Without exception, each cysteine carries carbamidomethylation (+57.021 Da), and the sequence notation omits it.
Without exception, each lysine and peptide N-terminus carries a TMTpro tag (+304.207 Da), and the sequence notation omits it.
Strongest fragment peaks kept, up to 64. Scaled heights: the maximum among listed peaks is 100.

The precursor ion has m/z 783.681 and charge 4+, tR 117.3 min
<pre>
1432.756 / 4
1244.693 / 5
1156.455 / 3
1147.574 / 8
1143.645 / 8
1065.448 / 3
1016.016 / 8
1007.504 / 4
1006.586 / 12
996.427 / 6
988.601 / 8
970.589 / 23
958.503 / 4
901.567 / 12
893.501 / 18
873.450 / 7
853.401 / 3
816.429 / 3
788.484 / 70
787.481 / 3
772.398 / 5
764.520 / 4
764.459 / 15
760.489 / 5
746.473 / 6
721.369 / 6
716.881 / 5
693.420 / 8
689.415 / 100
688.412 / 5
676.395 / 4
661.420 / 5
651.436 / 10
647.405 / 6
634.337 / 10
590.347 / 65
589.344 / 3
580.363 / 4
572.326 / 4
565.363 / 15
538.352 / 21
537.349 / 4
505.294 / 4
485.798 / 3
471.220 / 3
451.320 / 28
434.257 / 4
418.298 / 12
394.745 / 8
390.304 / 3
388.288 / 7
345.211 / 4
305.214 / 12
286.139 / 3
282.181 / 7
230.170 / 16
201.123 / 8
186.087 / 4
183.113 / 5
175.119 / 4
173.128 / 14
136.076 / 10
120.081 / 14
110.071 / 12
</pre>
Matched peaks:
- 110.071: H immonium
- 173.128: int. LS-CO
- 183.113: int. LS-H2O
- 186.087: int. NA
- 201.123: int. LS
- 286.139: int. IDG
- 305.214: tag ion
- 390.304: a1
- 418.298: b1
- 451.320: y1
- 565.363: y2
- 572.326: y7^2+
- 590.347: b3
- 661.420: a4
- 676.395: y3-NH3
- 689.415: b4
- 693.420: y3
- 716.881: y10^2+
- 760.489: a5
- 764.459: y4
- 772.398: y11-NH3^2+
- 788.484: b5
- 816.429: y12^2+
- 873.450: y13^2+
- 893.501: y5
- 901.567: b6
- 958.503: y15^2+
- 970.589: b7-H2O
- 988.601: b7
- 1006.586: y6
- 1007.504: y16-NH3^2+
- 1016.016: y16^2+
- 1143.645: y7
- 1244.693: y8
- 1432.756: y10
Putative peptide: IGDVVLSIDGINAQGMTHLEAQNK
Reliability: very high
Competing matches: none in contention
Modifications: only the fixed ones | Share of listed intensity explained: 73% | Bond coverage: 19 of 23 | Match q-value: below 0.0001 | From protein: PDZ and LIM domain protein 5 (PDLIM5, Q96HC4) | Residues: 46-69 | Protein's organism: Homo sapiens | Precursor neutral mass: 3130.695 Da | Order taken from the database: G2-D3, G10-I11, A13-Q14, G15-M16

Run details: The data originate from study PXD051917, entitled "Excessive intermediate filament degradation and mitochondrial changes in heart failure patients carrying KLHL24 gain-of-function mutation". Material from Homo sapiens was analysed. The sample was digested using trypsin. Instrument and fragmentation method: Orbitrap Exploris 480, HCD.